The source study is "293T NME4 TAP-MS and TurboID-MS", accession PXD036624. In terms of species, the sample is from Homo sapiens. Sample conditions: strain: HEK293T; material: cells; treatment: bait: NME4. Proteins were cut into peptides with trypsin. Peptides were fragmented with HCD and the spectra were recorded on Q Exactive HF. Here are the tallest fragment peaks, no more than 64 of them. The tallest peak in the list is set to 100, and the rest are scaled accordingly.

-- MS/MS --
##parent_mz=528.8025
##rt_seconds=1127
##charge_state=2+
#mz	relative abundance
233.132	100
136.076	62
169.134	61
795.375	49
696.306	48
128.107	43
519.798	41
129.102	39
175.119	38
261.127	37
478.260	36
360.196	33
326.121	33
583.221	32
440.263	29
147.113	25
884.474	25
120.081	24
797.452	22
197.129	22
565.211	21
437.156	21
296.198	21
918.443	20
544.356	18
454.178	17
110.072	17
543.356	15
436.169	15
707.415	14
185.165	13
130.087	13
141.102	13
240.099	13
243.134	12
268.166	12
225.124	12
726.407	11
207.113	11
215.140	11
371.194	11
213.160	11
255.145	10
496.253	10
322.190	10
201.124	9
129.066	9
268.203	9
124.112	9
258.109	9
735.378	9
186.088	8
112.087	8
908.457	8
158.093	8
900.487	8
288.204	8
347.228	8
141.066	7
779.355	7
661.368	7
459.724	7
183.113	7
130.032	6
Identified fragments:
| m/z | ion |
|---|---|
| 112.087 | Imm-R-NH3 |
| 120.081 | Imm-F |
| 128.107 | a1 |
| 158.093 | y1-NH3 |
| 175.119 | y1 |
| 215.140 | a2 |
| 225.124 | b2-H2O |
| 243.134 | b2 |
| 255.145 | y2-NH3 |
| 440.263 | y4 |
| 519.798 | precursor-H2O++ |
| 726.407 | y6-NH3 |
| 797.452 | y7-NH3 |
| 884.474 | y8-NH3 |
Possible identities:
  (ac)-LSAFRPAPR (0.40)
Observed mass: 1055.590 Da